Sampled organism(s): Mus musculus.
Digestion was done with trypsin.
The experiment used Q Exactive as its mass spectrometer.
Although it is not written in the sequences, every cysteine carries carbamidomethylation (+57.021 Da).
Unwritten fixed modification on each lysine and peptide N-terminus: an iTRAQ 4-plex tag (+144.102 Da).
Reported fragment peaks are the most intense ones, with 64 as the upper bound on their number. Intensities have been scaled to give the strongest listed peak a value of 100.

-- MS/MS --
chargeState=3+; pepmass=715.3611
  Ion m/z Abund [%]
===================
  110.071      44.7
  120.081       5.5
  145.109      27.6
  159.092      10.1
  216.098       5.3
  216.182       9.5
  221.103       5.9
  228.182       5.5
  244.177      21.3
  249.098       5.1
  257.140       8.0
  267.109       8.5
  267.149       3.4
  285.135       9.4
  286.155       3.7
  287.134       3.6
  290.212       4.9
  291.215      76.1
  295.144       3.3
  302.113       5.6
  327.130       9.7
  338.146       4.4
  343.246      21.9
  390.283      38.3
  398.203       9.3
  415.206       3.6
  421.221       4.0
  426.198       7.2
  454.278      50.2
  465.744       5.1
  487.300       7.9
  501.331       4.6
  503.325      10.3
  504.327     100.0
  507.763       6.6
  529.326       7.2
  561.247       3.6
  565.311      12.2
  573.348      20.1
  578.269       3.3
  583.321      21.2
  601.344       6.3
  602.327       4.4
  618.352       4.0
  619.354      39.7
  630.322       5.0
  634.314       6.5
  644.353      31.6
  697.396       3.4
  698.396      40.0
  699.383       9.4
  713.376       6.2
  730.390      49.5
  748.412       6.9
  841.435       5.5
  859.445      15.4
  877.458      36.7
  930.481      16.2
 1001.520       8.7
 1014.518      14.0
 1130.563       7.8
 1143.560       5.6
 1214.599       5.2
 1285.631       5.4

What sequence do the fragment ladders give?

The precursor ion at m/z 715.3611 carries charge 3+, so its neutral mass is 2143.061 Da.

The y ions, taken from the C-terminus, build up from water plus a proton (19.018):
y1 291.215: +272.197 = K(+144.10)
y2 454.278: +163.063 = Y
y3 583.321: +129.043 = E
y4 730.390: +147.069 = F
y5 877.458: +147.068 = F
y6 1014.518: +137.060 = H
y7 1143.560: +129.042 = E
y8 1214.599: +71.039 = A
y9 1285.631: +71.032 = A
Final y -> MH+: 858.44 = a gap, not read here

b series, N-terminal end first, starting from the mass of a proton (1.007):
b1 244.177: +243.170 = V with the terminal +144.10
b2 343.246: +99.069 = V
b3 529.326: +186.080 = W
b4 644.353: +115.027 = D
b6 859.445: +215.092 = possibly N + T, or Q + S
b7 930.481: +71.036 = A
b8 1001.520: +71.039 = A
b9 1130.563: +129.043 = E

Combined: VVWD[215.092]AAEHFFEYK. These steps give only the mass of each gap.

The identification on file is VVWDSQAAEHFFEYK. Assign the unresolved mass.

Gap 215.092 -> SQ (215.091)
Total: 2143.062 Da calculated, 2143.061 Da from the precursor.

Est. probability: 99%
What each peak is: 110.071 imm H, 120.081 imm F, 145.109 tag ion, 159.092 imm W, 216.098 int SQ, 216.182 a1, 244.177 b1, 249.098 int EH-H2O, 257.140 int HF-CO, 267.109 int EH, 267.149 int FF-CO, 285.135 int HF, 286.155 int VW, 287.134 int SQA, 291.215 y1, 295.144 int FF, 302.113 int WD, 338.146 int AEH, 343.246 b2, 454.278 y2, 501.331 a3, 507.763 y6^2+, 529.326 b3, 561.247 int EHFF, 565.311 y3-H2O, 583.321 y3, 634.314 b10^2+, 644.353 b4, 713.376 b5-H2O, 730.390 y4, 841.435 b6-H2O, 859.445 b6, 877.458 y5, 930.481 b7, 1001.520 b8, 1014.518 y6, 1130.563 b9, 1143.560 y7, 1214.599 y8, 1285.631 y9